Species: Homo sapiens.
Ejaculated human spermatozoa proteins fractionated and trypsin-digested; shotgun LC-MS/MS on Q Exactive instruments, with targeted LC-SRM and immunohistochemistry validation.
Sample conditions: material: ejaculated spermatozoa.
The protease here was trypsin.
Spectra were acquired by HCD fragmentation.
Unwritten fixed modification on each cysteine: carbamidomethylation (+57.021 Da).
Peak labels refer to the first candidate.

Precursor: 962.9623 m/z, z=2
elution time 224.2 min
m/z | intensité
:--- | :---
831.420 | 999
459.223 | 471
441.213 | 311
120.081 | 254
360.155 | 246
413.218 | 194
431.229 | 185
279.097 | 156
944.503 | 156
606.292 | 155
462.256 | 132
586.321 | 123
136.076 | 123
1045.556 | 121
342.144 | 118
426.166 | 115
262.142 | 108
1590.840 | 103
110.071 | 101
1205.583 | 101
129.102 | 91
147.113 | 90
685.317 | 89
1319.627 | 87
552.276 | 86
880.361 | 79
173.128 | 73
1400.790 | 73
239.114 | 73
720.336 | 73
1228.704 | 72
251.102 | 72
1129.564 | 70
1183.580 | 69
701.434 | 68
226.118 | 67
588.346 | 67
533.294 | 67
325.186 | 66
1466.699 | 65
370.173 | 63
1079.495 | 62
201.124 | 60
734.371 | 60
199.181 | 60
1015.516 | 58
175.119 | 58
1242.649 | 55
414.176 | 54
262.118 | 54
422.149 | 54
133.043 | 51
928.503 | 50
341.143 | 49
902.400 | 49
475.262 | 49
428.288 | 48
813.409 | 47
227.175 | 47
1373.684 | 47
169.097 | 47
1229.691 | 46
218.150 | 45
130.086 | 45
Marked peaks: 147.11 = y1 +K | 262.14 = y2 +D | 462.26 = y4 +SI | 533.29 = y5 +A | 734.37 = y7 +SN | 831.42 = y8 +P | 944.50 = y9 +L | 1045.56 = y10 +T | 1205.58 = y11 +C | 1319.63 = y12 +N | 1466.70 = y13 +F | 360.16 = b3 +(pyro)-QFT | 459.22 = b4 +V | 606.29 = b5 +F | 720.34 = b6 +N | 880.36 = b7 +C | 129.10 = y1-H2O | 130.09 = y1-NH3 | 813.41 = y8-H2O | 342.14 = b3-H2O | 441.21 = b4-H2O | 431.23 = a4 | 173.13 = int TV-CO | 201.12 = int TV | 262.12 = int FN | 370.17 = int PSNA | 422.15 = int FNC | 120.08 = Imm-F | 133.04 = Imm-C(cam)
Proposed sequence: (pyro)-QFTVFNCTLPSNASIDK (99%)
Mods: cyclisation to pyroglutamate on the N-terminus | Monoisotopic mass: 1923.9037 Da | Protein: Dynein axonemal heavy chain 8 (DNAH8, Q96JB1) | Position in protein: 2589-2605 | Residues whose order the peaks leave open: Q1-T3, S11-N12, S14-I15